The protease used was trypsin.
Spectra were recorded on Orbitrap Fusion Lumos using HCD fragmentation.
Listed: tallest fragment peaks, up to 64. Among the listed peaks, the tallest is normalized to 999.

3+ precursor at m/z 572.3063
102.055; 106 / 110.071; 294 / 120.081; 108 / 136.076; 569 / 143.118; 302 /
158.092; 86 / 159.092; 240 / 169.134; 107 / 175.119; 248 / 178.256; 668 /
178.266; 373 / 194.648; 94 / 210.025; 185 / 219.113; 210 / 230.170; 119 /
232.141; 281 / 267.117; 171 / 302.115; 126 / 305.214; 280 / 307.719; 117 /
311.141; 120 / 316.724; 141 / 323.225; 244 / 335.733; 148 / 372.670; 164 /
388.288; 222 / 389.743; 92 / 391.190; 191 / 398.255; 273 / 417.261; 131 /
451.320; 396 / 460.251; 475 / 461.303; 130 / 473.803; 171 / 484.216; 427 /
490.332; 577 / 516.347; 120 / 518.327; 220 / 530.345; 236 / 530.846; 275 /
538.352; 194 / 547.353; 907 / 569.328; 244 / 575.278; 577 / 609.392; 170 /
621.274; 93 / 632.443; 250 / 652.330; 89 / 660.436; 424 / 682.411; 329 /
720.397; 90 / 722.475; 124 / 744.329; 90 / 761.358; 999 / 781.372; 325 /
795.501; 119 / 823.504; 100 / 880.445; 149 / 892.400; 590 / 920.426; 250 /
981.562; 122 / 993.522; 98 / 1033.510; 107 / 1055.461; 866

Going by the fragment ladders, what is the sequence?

With m/z 572.3063 and charge 3+, the precursor has a neutral mass of 1713.897 Da.

Start at 19.018 (water plus a proton) and follow the y series from the C-terminus:
y1 175.119: +156.101 = R
y2 232.141: +57.022 = G
y4 460.251: +228.110 = a gap that could be D + L/I, or E + V, or M + P
y5 575.278: +115.027 = D
y6 761.358: +186.080 = W
y7 892.400: +131.042 = M
y8 1055.461: +163.061 = Y
From the final y ion to the full peptide (MH+): 659.44 = unidentified residues

The b ladder begins at 1.007 (a proton) and is read from the N-terminus:
b2 490.332: +489.325 = a gap that could be G + K(+304.21)
b3 547.353: +57.021 = G
b4 660.436: +113.083 = L/I
b5 823.504: +163.068 = Y

Together the steps give [489.325]GLYMWD[228.110]GR, with each open stretch written as its mass. L stands for leucine or isoleucine, which have the same mass.

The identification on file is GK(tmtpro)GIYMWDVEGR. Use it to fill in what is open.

489.325 Da is GK(tmtpro), whose residues add up to 489.324.
228.110 Da is VE, whose residues add up to 228.111.
Total: 1713.883 Da calculated, 1713.897 Da from the precursor.

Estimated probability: 90%
Identified fragments:
175.119 → y1
232.141 → y2
460.251 → y4
575.278 → y5
761.358 → y6
892.400 → y7
1055.461 → y8
490.332 → b2
547.353 → b3
660.436 → b4
823.504 → b5
158.092 → y1-NH3
744.329 → y6-NH3
372.670 → y6-NH3^2+
632.443 → a4
795.501 → a5
302.115 → int. WD
102.055 → imm E
136.076 → imm Y
159.092 → imm W
305.214 → whole tag